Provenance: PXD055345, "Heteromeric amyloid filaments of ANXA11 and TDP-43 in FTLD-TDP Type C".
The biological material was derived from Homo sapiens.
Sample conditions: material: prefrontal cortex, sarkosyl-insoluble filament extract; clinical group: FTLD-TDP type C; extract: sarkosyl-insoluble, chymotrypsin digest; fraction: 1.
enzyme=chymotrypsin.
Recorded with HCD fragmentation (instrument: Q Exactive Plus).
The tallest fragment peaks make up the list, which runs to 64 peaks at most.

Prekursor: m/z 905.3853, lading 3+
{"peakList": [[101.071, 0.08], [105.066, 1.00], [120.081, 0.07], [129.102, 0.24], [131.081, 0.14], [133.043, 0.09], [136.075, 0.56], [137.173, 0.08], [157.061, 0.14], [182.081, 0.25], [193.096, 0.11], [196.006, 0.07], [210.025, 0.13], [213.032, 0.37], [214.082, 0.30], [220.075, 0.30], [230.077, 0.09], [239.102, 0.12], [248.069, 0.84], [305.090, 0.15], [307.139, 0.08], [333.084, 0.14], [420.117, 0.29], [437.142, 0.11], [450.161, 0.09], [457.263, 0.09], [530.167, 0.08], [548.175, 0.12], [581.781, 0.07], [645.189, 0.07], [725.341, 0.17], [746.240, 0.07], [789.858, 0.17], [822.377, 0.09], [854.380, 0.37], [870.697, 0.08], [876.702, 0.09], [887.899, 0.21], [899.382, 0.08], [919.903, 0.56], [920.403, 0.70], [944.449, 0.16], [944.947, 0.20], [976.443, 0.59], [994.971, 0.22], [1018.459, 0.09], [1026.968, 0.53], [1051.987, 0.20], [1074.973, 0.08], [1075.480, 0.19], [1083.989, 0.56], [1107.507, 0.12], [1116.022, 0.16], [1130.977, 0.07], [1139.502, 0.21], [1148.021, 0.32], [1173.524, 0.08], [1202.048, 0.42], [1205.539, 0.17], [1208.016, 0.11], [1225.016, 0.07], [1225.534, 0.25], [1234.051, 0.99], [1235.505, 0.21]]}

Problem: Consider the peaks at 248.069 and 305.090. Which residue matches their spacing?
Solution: The interval measures 57.021 and matches glycine (G), residue mass 57.021.

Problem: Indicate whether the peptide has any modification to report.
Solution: Yes (carbamidomethylation on C2 and oxidation on M22).

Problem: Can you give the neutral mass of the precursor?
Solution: Multiplying (m/z − 1.00728) by 3 gives a neutral mass of 2713.134 Da.

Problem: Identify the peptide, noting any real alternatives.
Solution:
#1 SC(cam)GDQNTLMEESAEQAQRRDEM(ox)L: confident, 99%

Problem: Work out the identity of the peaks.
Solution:
* 581.781 = y9 2+
* 725.341 = y12 2+ +SAE
* 789.858 = y13 2+ +E
* 854.380 = y14 2+ +E
* 919.903 = y15 2+ +M
* 976.443 = y16 2+ +L
* 1026.968 = y17 2+ +T
* 1083.989 = y18 2+ +N
* 1148.021 = y19 2+ +Q
* 1205.539 = y20 2+ +D
* 1234.051 = y21 2+ +G
* 248.069 = b2 +SC(cam)
* 305.090 = b3 +G
* 420.117 = b4 +D
* 548.175 = b5 +Q
* 822.377 = y14-CH4SO 2+
* 887.899 = y15-CH4SO 2+
* 944.449 = y16-CH4SO 2+
* 994.971 = y17-CH4SO 2+
* 1018.459 = y17-NH3 2+
* 1051.987 = y18-CH4SO 2+
* 1074.973 = y18-H2O 2+
* 1075.480 = y18-NH3 2+
* 1116.022 = y19-CH4SO 2+
* 1139.502 = y19-NH3 2+
* 1173.524 = y20-CH4SO 2+
* 1202.048 = y21-CH4SO 2+
* 1225.534 = y21-NH3 2+
* 530.167 = b5-H2O
* 645.189 = b6-NH3
* 746.240 = b7-NH3
* 220.075 = a2
* 899.382 = prec-H2O 3+
* 333.084 = internal C(cam)GD
* 101.071 = imm. Q
* 133.043 = imm. C(cam)
* 920.403 = y15 2+ M+1
* 944.947 = y16-CH4SO 2+ M+1